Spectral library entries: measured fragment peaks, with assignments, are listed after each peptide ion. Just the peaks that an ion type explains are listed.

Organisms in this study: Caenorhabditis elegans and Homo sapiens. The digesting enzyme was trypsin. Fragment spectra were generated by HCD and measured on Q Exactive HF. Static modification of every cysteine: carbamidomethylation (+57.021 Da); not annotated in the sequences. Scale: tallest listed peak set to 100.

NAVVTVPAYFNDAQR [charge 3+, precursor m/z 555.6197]
120.081 77 immonium F
136.076 100 immonium Y
141.102 28 PA-28 internal
158.092 40 a2
169.097 39 PA internal
171.113 7 AV internal
171.149 9 VV-28 internal
173.128 18 VT-28 internal
175.119 46 y1
183.113 14 VT-18 internal
186.087 33 b2
199.145 7 VV internal
201.122 15 VT internal
207.113 55 AY-28 internal
235.107 18 AY internal
282.180 17 VVT-18 internal
285.156 56 b3
300.192 7 VVT internal
332.159 8 PAY internal
374.215 40 y3
467.262 27 b5-18
485.273 9 b5
489.240 15 y4
541.257 10 y9^2
566.330 13 b6-18
586.257 9 y5-17
603.284 42 y5
733.330 8 y6-17
750.355 43 y6
913.418 33 y7
984.452 21 y8
1081.501 33 y9
Match confidence: secure, 99%

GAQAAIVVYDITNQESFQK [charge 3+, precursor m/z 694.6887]
147.113 100 y1
256.165 52 AAI internal
257.125 83 b3
258.146 50 y2-17
271.140 42 AQA internal
284.197 32 AIV internal
311.136 35 b4-17
328.159 54 b4
355.236 40 AAIV internal
399.197 76 b5
422.242 34 y3
509.274 64 y4
512.286 62 b6
611.358 35 b7
638.317 49 y5
766.376 34 y6
873.500 36 b9
880.416 62 y7
981.470 90 y8
1209.566 38 y10
Match confidence: secure, 99%

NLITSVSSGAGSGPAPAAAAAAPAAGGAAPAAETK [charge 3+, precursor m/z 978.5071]
214.119 7 AAA internal
228.134 21 b2
240.134 39 APA internal
248.160 9 y2
297.155 5 PAAG internal
311.171 20 APAA internal
341.219 27 b3
354.176 6 PAAGG internal
369.177 10 PAAE internal
382.208 13 PAAAA internal
442.266 14 b4
448.242 6 y4
453.246 9 PAAAAA internal
470.227 4 PAAET internal
511.290 8 b5-18
556.292 24 y13^2
591.807 4 y14^2
598.319 5 y6-18
610.357 15 b6-18
616.331 65 y6
628.365 4 b6
687.368 19 y7
715.397 5 b7
758.403 7 y8
815.426 13 y9
872.448 30 y10
930.481 4 b10
943.484 22 y11
1014.522 10 y12
1111.574 100 y13
1182.606 13 y14
1253.644 8 y15
1281.635 5 b15-18
1299.654 15 b15
1324.675 4 y16
Match confidence: secure, 99%